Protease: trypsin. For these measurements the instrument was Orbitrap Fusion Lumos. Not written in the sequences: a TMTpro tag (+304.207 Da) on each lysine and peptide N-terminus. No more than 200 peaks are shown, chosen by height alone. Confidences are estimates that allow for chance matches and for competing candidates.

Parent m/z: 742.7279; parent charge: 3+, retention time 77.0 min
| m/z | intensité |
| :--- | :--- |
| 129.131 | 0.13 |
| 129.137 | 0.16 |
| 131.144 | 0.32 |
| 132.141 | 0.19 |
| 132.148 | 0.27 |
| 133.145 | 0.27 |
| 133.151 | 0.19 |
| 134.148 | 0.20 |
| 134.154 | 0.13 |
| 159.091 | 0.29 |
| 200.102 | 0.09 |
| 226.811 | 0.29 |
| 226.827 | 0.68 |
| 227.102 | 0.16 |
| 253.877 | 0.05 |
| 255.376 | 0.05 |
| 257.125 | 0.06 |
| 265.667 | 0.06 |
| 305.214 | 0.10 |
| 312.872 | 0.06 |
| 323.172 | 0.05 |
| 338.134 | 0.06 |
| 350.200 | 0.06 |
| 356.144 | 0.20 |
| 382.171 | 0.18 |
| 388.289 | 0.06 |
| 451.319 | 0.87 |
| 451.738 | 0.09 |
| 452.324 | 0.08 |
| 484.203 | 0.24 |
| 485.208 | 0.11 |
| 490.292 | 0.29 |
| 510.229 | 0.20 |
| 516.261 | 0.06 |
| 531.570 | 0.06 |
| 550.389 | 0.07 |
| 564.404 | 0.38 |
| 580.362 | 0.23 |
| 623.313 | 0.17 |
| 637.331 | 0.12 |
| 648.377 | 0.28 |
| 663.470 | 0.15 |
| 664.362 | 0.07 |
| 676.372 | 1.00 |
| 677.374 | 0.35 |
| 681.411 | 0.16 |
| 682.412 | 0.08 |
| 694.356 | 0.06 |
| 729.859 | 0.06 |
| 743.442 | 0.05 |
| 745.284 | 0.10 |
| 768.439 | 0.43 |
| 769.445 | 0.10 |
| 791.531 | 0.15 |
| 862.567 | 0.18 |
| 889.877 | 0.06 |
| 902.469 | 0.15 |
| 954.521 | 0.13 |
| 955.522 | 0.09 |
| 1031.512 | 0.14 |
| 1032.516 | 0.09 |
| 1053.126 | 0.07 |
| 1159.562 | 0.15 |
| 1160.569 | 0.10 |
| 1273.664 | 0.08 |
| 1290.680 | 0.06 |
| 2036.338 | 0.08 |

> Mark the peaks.
reporter 129.131
reporter 129.137
reporter 131.144
reporter 132.141
reporter 132.148
reporter 133.145
reporter 133.151
reporter 134.148
reporter 134.154
immonium W 159.091
internal PE 227.102
whole tag 305.214
internal PEE-H2O 338.134
internal PEE 356.144
y1 451.319
y1 isotope 452.324
internal PEEQ 484.203
internal PEEQ isotope 485.208
b2 490.292
y2 580.362
a3 648.377
b3 676.372
b3 isotope 677.374
y3 681.411
y3 isotope 682.412
y4 768.439
y4 isotope 769.445
b5 902.469
y5 954.521
y5 isotope 955.522
b6 1031.512
b6 isotope 1032.516
b7 1159.562
b7 isotope 1160.569

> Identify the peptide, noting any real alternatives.
1. GQWPEEQLWSTEK, very high

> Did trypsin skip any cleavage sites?
No, none.